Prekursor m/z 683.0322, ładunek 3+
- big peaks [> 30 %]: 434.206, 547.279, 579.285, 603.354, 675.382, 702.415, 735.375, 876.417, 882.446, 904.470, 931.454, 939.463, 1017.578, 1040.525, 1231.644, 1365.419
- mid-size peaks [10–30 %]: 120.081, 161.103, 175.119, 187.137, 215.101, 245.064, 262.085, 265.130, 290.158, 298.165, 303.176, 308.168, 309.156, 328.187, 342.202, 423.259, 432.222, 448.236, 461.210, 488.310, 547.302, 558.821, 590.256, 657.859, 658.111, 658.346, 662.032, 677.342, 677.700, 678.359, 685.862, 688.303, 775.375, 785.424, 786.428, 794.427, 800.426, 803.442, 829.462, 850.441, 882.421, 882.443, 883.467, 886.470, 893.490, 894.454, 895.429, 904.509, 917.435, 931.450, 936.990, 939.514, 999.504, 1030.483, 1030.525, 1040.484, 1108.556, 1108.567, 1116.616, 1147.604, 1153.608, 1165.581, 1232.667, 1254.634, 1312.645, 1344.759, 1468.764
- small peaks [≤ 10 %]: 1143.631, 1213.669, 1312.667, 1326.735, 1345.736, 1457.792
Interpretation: M[+15.9949]NKAELIDVLTQKLGSDR (prob. 99%)
Modifications: oxidation on M1
Calculated mass: 2046.0779 Da
Source protein: DNA-binding protein HupB (hupB, P9WMK7)
Organism: Mycobacterium tuberculosis
Observed mass: 2046.075 Da
Residues the ladder does not order: M1-N2, G15-D17
Fragment matches:
175.12 → y1
434.21 → y4
547.28 → y5
675.38 → y6
803.44 → y7
904.47 → y8
1017.58 → y9
1116.62 → y10
558.82 → y10(2+)
1231.64 → y11
1344.76 → y12
829.46 → y15(2+)
893.49 → y16(2+)
262.09 → b2
461.21 → b4
590.26 → b5
931.45 → b8
1030.53 → b9
936.99 → b17(2+)
658.35 → y6-NH3
785.42 → y7-H2O
886.47 → y8-H2O
1213.67 → y11-H2O
1326.74 → y12-H2O
245.06 → b2-NH3
678.36 → b12-NH3(2+)
328.19 → int IDV
342.20 → int LID

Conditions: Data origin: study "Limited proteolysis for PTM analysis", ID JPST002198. A mycobacterial DNA-binding protein with a long lysine-rich intrinsically disordered region was analysed for post-translational modifications by limited trypsin proteolysis. The native mycobacterial protein was compared with a recombinant version expressed in E. coli, which lacked the lysine methylation. The protein sample was treated with trypsin for digestion. Instrument for these spectra: TripleTOF 5600.